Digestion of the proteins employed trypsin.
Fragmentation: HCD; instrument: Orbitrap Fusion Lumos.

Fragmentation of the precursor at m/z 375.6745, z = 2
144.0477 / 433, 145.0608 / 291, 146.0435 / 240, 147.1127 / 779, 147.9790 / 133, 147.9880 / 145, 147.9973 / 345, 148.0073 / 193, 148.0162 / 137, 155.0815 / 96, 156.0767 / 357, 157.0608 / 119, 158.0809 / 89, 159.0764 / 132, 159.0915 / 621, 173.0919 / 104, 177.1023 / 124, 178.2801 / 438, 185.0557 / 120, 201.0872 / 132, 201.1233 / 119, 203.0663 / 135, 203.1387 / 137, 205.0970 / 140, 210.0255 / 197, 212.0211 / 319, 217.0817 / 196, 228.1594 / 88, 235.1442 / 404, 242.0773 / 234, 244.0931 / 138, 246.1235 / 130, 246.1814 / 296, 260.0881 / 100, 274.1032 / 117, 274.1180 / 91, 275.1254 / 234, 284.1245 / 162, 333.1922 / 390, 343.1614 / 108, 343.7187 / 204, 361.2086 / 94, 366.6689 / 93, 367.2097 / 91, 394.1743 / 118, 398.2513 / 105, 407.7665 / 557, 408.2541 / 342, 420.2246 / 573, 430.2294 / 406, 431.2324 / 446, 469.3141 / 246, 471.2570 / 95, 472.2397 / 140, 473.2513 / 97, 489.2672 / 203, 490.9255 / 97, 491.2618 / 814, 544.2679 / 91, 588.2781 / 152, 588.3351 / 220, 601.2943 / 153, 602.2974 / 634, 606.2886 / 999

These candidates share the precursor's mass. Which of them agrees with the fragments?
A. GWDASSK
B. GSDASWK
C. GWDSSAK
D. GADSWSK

GSDASWK, listed as B. In terms of matched b and y ions, the counts are 1 for A, 7 for B, 1 for C and 3 for D.

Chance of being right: 0.95
Explained peaks: 606.2886 is y5 | 491.2618 is y4 | 147.1127 is y1 | 159.0915 is imm. W | 420.2246 is y3 | 333.1922 is y2 | 145.0608 is b2 | 242.0773 is b3-H2O | 588.2781 is y5-H2O | 274.1032 is int SDA | 260.0881 is b3 | 473.2513 is y4-H2O | 366.6689 is precursor-H2O++